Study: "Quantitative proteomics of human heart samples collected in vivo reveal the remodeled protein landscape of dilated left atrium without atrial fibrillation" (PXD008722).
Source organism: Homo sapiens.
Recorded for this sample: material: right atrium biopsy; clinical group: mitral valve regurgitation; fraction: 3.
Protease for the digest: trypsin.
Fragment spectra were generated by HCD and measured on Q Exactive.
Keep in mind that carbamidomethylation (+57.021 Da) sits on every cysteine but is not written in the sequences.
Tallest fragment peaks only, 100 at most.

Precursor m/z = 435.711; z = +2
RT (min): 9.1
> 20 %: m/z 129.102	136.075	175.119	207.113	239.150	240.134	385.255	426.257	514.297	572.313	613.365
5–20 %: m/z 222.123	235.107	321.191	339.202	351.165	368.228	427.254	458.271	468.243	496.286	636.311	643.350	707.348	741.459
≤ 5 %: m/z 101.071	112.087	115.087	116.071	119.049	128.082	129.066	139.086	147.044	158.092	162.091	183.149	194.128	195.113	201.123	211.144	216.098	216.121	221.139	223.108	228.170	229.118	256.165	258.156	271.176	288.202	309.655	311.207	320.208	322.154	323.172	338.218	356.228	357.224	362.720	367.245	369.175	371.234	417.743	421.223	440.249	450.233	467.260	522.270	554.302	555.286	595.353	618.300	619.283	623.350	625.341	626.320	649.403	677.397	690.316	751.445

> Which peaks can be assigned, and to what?
y1 +R 175.119, y2 +M[+15.9949] 322.154, y3 +V 421.223, y4 +T 522.270, y5 +N 636.311, y6 +A 707.348, b2 +YA 235.107, y1-NH3 158.092, y2-CH4SO 258.156, y3-CH4SO 357.224, y4-CH4SO 458.271, y5-CH4SO 572.313, y5-H2O 618.300, y5-NH3 619.283, y5-H2O^2 309.655, y6-CH4SO 643.350, y6-NH3 690.316, a2 207.113, Imm-R-NH3 112.087, Imm-Y 136.075

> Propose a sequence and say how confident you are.
YANTVM[+15.9949]R
Match confidence: very high
Likely interfering peptide: QKVEPLR, 2+, precursor 435.26. Ions: y2 288.202, b3 356.228, y3 385.255, y4 514.297, y5 613.365, y6 741.459